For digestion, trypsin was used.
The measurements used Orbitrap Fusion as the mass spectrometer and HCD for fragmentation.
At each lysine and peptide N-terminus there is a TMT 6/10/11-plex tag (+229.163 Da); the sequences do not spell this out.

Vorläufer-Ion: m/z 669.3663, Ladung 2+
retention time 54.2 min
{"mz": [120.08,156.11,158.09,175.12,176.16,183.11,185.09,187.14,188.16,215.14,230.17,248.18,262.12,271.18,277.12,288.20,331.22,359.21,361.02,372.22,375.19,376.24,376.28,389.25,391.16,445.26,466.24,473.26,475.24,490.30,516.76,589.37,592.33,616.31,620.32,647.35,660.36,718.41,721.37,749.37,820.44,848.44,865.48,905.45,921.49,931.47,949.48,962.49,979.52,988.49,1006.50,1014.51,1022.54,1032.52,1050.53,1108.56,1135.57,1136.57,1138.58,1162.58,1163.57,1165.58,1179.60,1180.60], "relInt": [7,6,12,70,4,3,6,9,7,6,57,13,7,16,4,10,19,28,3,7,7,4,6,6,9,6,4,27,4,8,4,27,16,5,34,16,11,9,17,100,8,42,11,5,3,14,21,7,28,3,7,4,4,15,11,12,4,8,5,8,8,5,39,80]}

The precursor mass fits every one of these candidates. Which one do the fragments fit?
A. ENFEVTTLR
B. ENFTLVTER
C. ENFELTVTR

Candidate A, ENFEVTTLR. The number of matched b and y ions is 15 for A, 8 for B and 9 for C.

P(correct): 99%
Labelled peaks: 120.08 -> imm F | 158.09 -> y1-NH3 | 175.12 -> y1 | 187.14 -> internal TL-CO | 215.14 -> internal TL | 230.17 -> whole tag | 262.12 -> internal NF | 271.18 -> y2-NH3 | 277.12 -> internal FE | 288.20 -> y2 | 331.22 -> a1 | 359.21 -> b1 | 372.22 -> y3-NH3 | 389.25 -> y3 | 391.16 -> internal NFE | 445.26 -> a2 | 473.26 -> b2 | 490.30 -> y4 | 589.37 -> y5 | 592.33 -> a3 | 620.32 -> b3 | 660.36 -> precursor-H2O++ | 718.41 -> y6 | 721.37 -> a4 | 749.37 -> b4 | 820.44 -> a5 | 848.44 -> b5 | 865.48 -> y7 | 921.49 -> a6 | 931.47 -> b6-H2O | 949.48 -> b6 | 962.49 -> y8-NH3 | 979.52 -> y8 | 1022.54 -> a7 | 1032.52 -> b7-H2O | 1050.53 -> b7